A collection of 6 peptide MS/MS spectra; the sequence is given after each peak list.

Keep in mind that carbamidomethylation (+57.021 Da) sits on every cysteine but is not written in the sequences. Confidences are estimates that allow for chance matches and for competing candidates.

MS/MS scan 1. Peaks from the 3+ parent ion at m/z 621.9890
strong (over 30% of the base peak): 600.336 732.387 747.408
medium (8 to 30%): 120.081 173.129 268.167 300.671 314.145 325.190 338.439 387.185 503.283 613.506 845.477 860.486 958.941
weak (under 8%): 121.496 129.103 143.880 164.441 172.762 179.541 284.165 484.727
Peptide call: ATLMSEGVTNLFPVQEK, 90%
Modified residues: none
Monoisotopic mass: 1862.9448 Da
Cleavages seen: 4 of 16
Organism: Trichoplusia ni
Observed mass: 1862.945 Da
Fragment assignments:
503.28: y4
600.34: y5
300.67: y5^2
747.41: y6
860.49: y7
129.10: y1-H2O
387.19: y3-NH3
268.17: b3-H2O
120.08: immonium F

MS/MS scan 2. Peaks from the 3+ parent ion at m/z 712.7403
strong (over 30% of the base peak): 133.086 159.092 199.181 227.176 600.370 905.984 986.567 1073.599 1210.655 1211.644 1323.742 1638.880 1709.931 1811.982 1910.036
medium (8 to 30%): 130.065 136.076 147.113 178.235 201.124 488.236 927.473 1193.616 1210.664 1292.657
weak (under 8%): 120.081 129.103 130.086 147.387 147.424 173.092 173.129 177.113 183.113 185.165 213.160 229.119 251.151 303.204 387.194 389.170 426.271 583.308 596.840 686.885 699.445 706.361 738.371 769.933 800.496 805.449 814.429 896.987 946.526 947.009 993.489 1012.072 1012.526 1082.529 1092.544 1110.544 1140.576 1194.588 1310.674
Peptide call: ILVTATDVIHSWTVPSLGVK, 99%
Modified residues: none
Monoisotopic mass: 2135.1990 Da
Cleavages seen: 14 of 19
Observed mass: 2135.199 Da
Fragment assignments:
147.11: y1
303.20: y3
600.37: y6
699.45: y7
800.50: y8
986.57: y9
1073.60: y10
1210.66: y11
1323.74: y12
1638.88: y15
1709.93: y16
905.98: y17^2
1910.04: y18
1012.07: y19^2
227.18: b2
129.10: y1-H2O
130.09: y1-NH3
1193.62: y11-NH3
896.99: y17-H2O^2
946.53: y18-H2O^2
947.01: y18-NH3^2
199.18: a2
173.09: internal TA
173.13: internal VT-CO
183.11: internal VT-H2O
185.17: internal LV-CO
201.12: internal VT
213.16: internal LV
251.15: internal IH
159.09: immonium W

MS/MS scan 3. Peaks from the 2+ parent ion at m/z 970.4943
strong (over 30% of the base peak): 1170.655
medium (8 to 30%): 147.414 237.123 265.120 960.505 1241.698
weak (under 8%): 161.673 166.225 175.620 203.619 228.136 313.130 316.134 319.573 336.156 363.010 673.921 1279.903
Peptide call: TYAFSEAPLPVVETPYR, 90%
Modified residues: none
Monoisotopic mass: 1938.9727 Da
Cleavages seen: 5 of 16
Observed mass: 1938.974 Da
Fragment assignments:
960.51: y8
1170.66: y10
1241.70: y11
265.12: b2
336.16: b3
237.12: a2

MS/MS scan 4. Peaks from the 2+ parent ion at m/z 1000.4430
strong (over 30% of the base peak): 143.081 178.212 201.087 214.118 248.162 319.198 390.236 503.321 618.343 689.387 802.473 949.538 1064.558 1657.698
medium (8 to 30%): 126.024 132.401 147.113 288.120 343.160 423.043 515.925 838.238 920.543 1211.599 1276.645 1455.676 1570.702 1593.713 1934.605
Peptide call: AAAESDDEM[+15.9949]DFLADLAATK, 99%
Modified residues: oxidation on M9
Monoisotopic mass: 1998.8728 Da
Cleavages seen: 16 of 18
Organism: Trichoplusia ni
Observed mass: 1998.871 Da
Fragment assignments:
147.11: y1
248.16: y2
319.20: y3
390.24: y4
503.32: y5
618.34: y6
689.39: y7
802.47: y8
949.54: y9
1064.56: y10
1211.60: y11
1455.68: y13
1570.70: y14
1657.70: y15
143.08: b2
214.12: b3
343.16: b4
1276.65: y12-CH4SO
201.09: internal AE
288.12: internal AES

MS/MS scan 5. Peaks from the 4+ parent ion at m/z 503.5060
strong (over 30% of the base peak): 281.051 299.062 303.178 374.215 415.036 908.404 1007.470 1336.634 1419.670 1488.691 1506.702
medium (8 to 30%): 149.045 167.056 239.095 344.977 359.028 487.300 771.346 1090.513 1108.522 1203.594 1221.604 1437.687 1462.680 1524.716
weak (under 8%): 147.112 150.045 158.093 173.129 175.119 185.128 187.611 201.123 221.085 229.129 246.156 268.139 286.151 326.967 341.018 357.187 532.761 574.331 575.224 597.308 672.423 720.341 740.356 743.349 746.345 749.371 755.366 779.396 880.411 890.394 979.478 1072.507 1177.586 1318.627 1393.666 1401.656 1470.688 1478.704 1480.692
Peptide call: ECREPVHVTLDTSLAGAR, 99%
Modified residues: only the fixed ones
Monoisotopic mass: 2009.9953 Da
Cleavages seen: 13 of 17
Organism: Trichoplusia ni
Observed mass: 2009.995 Da
Fragment assignments:
175.12: y1
246.16: y2
303.18: y3
374.22: y4
187.61: y4^2
487.30: y5
574.33: y6
575.22: b4
771.35: b6
908.40: b7
1007.47: b8
1108.52: b9
1221.60: b10
1336.63: b11
1437.69: b12
1524.72: b13
158.09: y1-NH3
229.13: y2-NH3
286.15: y3-NH3
357.19: y4-NH3
890.39: b7-H2O
1090.51: b9-H2O
1203.59: b10-H2O
1318.63: b11-H2O
1419.67: b12-H2O
1506.70: b13-H2O
743.35: a6
880.41: a7
979.48: a8
173.13: internal VT-CO
185.13: internal LA
201.12: internal VT

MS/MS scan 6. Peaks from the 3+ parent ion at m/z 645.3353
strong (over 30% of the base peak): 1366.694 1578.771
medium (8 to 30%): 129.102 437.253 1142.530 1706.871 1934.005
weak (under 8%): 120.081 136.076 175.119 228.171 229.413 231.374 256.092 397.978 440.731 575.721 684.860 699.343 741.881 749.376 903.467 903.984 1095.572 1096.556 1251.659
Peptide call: GAVKPDDRPLWFDVYR, 99%
Modified residues: none
Monoisotopic mass: 1932.9846 Da
Cleavages seen: 9 of 15
Organism: Trichoplusia ni
Observed mass: 1932.984 Da
Fragment assignments:
175.12: y1
437.25: y3
699.34: y5
1095.57: y8
1251.66: y9
1366.69: y10
1578.77: y12
1706.87: y13
903.47: y14^2
749.38: b13^2
1934.01: prec
228.17: internal VK
120.08: immonium F
136.08: immonium Y

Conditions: Species listed for the study: Spodoptera frugiperda and Trichoplusia ni. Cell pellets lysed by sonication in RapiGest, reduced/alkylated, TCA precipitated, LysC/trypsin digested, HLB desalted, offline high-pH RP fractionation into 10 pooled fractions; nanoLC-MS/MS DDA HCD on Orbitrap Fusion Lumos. Digest: trypsin. Fragment m/z values are singly charged equivalents where a charge could be assigned, and as recorded otherwise.